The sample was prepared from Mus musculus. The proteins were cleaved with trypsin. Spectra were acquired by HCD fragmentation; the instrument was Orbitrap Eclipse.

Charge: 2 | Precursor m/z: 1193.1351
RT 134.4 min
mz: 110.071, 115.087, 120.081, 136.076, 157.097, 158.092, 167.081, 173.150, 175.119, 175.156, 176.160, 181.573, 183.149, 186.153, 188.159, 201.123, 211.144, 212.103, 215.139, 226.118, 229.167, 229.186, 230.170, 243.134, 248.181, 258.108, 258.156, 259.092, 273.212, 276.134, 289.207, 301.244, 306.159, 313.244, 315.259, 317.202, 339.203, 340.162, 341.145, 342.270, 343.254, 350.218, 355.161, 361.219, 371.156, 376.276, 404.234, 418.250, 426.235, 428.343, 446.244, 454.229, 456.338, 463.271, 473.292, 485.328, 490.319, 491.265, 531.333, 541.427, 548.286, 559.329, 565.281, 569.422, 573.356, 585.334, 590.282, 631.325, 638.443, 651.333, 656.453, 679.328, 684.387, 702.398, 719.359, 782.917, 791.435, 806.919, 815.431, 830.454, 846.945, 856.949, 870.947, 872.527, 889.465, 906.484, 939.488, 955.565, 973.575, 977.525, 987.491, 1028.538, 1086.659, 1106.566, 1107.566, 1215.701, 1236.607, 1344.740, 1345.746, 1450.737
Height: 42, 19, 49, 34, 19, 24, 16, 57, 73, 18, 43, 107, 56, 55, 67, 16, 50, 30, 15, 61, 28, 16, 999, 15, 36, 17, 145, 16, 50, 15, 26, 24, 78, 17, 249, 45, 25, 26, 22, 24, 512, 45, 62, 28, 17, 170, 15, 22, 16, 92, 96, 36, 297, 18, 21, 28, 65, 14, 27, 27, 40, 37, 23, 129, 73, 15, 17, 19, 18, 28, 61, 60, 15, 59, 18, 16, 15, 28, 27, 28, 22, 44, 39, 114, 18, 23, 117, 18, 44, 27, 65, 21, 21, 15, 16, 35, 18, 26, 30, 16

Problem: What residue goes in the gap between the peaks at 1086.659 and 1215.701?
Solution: Here the gap is 129.042, a match for glutamate (E) with its residue mass of 129.043.

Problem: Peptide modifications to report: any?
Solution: Modified: yes (a TMT 6/10/11-plex tag on the N-terminus, oxidation on M14 and a TMT 6/10/11-plex tag on K16).

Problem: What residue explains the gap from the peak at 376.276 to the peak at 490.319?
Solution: A residue mass of 114.043, that of asparagine (N), matches the observed gap of 114.043.

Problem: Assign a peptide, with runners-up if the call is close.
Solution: (tmt)-LILSTDTLEEFQEM(ox)NK(tmt) 99%

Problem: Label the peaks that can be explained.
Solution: imm(F) = 120.081, intact tag = 230.170, a1+ = 315.259, b1+ = 343.254, y1+ = 376.276, a2+ = 428.343, b2+ = 456.338, y2-NH3+ = 473.292, y2+ = 490.319, a3+ = 541.427, b3+ = 569.422, y3-CH4SO+ = 573.356, b4-H2O+ = 638.443, b4+ = 656.453, y4-CH4SO+ = 702.398, y5-CH4SO+ = 830.454, b6+ = 872.527, b7-H2O+ = 955.565, b7+ = 973.575, y6-CH4SO+ = 977.525, b8+ = 1086.659, y7-CH4SO+ = 1106.566, y7-CH4SO+ isotope = 1107.566, b9+ = 1215.701, b10+ = 1344.740, b10+ isotope = 1345.746

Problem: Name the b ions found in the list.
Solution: b1, b2, b3, b4, b6, b7, b8, b9 and b10.